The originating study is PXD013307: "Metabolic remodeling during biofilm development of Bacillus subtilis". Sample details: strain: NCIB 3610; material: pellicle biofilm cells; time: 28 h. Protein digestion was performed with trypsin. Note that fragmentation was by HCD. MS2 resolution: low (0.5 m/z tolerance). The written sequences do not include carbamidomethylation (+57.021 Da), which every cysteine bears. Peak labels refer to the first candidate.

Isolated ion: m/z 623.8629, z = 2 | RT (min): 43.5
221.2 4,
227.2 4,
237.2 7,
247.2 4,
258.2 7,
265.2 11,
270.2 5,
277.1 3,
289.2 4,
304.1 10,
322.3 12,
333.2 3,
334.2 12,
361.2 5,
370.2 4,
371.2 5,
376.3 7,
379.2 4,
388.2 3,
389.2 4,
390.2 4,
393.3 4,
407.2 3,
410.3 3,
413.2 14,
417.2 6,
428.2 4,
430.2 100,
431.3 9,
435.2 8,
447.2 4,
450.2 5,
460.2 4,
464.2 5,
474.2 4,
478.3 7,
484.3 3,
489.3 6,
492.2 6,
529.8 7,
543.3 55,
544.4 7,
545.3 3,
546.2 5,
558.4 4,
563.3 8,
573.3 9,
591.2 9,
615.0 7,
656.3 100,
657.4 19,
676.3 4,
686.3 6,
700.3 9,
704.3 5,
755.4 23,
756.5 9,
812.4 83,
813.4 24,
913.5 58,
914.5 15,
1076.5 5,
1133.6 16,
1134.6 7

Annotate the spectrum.
333.2: y3; 430.2: y4; 543.3: y5; 656.3: y6; 755.4: y7; 812.4: y8; 913.5: y9; 1076.5: y10; 1133.6: y11; 334.2: b3; 435.2: b4; 492.2: b5; 591.2: b6; 704.3: b7; 914.5: b9; 413.2: y4-NH3; 417.2: b4-H2O; 474.2: b5-H2O; 573.3: b6-H2O; 686.3: b7-H2O; 407.2: a4; 464.2: a5; 563.3: a6; 615.0: precursor-H2O²⁺; 431.3: y4+i; 544.4: y5+i; 657.4: y6+i; 756.5: y7+i; 813.4: y8+i; 1134.6: y11+i

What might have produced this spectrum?
1. LGYTGVLLPTGR - firm

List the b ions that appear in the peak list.
b3, b4, b5, b6, b7 and b9.

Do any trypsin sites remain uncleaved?
Missed sites: 0.

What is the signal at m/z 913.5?
The ion y9 accounts for m/z 913.5: the last 9 residues (TGVLLPTGR), charge 1+.